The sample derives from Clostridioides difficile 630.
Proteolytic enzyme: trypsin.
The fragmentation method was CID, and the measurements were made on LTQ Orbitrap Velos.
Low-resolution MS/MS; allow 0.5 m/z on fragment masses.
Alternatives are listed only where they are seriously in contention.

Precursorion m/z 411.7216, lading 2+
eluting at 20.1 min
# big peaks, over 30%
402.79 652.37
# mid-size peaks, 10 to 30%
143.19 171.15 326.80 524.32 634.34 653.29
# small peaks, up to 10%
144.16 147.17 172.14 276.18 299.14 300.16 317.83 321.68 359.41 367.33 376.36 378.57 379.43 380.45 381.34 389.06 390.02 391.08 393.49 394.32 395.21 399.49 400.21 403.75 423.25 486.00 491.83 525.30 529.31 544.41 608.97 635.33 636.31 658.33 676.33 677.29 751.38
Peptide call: AVQTFEK
Confidence: confident
PTMs: none
Chemical formula: C37H59N9O12
Mass error: +0.4 ppm
Share of listed intensity explained: 83%
Bond coverage: 5 of 6
From protein: Polyribonucleotide nucleotidyltransferase (pnp, Q18BI4)
Residues the ladder does not order: F5-E6
Assigned peaks: 143.19 [a2], 147.17 [y1], 171.15 [b2], 299.14 [b3], 317.83 [y5-H2O 2+], 326.80 [y5 2+], 376.36 [y6 2+], 400.21 [b4], 402.79 [p-H2O 2+], 423.25 [y3], 524.32 [y4], 525.30 [y4 M+1], 634.34 [y5-H2O], 652.37 [y5], 653.29 [y5 M+1], 676.33 [b6], 677.29 [b6 M+1]